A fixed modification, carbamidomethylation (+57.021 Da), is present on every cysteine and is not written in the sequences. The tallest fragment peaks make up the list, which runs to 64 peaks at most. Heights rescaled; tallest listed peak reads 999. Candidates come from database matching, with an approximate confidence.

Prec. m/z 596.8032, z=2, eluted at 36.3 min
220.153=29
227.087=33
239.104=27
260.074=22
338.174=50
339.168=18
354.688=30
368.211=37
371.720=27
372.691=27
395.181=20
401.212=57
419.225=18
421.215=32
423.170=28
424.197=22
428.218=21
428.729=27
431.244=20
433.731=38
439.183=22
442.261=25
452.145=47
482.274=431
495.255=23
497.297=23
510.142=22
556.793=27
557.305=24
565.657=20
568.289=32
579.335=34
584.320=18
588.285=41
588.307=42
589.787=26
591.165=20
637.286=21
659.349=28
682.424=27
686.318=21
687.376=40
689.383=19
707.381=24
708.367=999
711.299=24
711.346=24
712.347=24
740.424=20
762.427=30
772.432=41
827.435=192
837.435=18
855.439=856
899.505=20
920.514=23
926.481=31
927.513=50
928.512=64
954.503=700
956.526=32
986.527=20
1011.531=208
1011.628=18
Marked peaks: [(708.367, "b6"), (855.439, "b7"), (954.503, "b8"), (482.274, "b4"), (1011.531, "b9"), (338.174, "y3"), (588.285, "parent-NH3++"), (579.335, "b5"), (354.688, "b6++"), (239.104, "y2"), (711.346, "y6"), (439.183, "int PDPE"), (428.218, "b7++"), (837.435, "b7-H2O"), (419.225, "b7-H2O++")]
Peptide call: RIPDPEFVGY
Est. probability: 0.99
Molecular formula: C56H81N13O16; Intensity explained: 69%; Cleavages seen: 6 of 9; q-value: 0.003; Source protein: Ribonuclease E (rne, Q57DJ7); Specificity: one end was not made by the enzyme

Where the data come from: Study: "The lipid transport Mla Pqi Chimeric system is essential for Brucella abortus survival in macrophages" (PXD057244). Taxonomy: Brucella abortus. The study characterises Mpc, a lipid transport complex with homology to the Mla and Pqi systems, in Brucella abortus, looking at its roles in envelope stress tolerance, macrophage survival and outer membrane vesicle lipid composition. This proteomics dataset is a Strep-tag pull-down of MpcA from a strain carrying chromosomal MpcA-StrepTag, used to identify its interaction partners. Protein cleavage by trypsin. Instrument used: timsTOF Pro.